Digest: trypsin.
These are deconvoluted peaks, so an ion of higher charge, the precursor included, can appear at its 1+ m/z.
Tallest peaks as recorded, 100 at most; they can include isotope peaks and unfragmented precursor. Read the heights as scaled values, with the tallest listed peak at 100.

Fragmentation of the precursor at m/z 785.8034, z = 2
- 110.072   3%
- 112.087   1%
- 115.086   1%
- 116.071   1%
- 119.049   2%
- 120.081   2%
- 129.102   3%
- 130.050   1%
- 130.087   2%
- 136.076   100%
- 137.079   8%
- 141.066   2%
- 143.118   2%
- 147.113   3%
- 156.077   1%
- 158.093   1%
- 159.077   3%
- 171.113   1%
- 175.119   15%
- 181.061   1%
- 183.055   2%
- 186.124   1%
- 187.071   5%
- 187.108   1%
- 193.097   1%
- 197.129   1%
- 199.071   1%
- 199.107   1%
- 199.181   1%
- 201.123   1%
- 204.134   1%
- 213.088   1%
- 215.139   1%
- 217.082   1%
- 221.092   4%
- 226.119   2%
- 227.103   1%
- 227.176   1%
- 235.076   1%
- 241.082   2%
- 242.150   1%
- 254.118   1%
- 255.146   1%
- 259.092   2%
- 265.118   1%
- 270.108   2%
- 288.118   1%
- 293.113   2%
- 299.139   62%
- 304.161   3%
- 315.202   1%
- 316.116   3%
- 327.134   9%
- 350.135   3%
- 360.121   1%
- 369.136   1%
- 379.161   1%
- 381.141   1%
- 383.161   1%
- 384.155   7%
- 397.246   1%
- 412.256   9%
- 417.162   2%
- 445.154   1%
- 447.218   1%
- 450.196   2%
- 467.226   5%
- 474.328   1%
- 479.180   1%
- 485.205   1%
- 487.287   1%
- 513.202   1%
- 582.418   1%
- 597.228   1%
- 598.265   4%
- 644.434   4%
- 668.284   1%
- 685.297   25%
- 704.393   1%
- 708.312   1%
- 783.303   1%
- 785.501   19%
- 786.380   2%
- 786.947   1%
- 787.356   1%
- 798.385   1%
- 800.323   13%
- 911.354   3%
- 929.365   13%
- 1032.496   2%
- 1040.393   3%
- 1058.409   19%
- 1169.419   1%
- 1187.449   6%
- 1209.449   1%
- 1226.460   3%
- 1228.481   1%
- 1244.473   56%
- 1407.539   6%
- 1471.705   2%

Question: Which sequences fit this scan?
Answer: {"YYGEEEDSMYER": 0.99}

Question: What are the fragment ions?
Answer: {"112.087": "immonium R-NH3", "136.076": "immonium Y", "137.079": "immonium Y 13C", "158.093": "y1-NH3", "159.077": "internal-GE-CO", "175.119": "y1", "187.071": "internal-GE", "193.097": "internal-YG-CO", "221.092": "internal-YG", "241.082": "internal-EE-H2O", "259.092": "internal-EE", "265.118": "internal-YE-CO", "293.113": "internal-YE", "299.139": "a2", "304.161": "y2", "316.116": "internal-GEE", "327.134": "b2", "350.135": "internal-YGE", "384.155": "b3", "445.154": "internal-GEEE", "450.196": "y3-NH3", "467.226": "y3", "479.180": "internal-YGEE", "485.205": "a4", "513.202": "b4", "598.265": "y4", "685.297": "y5", "783.303": "y6-NH3", "800.323": "y6", "911.354": "y7-H2O", "929.365": "y7", "1040.393": "y8-H2O", "1058.409": "y8", "1187.449": "y9", "1226.460": "y10-H2O", "1244.473": "y10", "1407.539": "y11"}

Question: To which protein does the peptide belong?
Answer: Solute carrier family 12 member 9 (LOC118280571, A0A9R0DXR0, Spodoptera frugiperda), residues 848 to 859.

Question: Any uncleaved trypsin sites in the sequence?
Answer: Count: 0.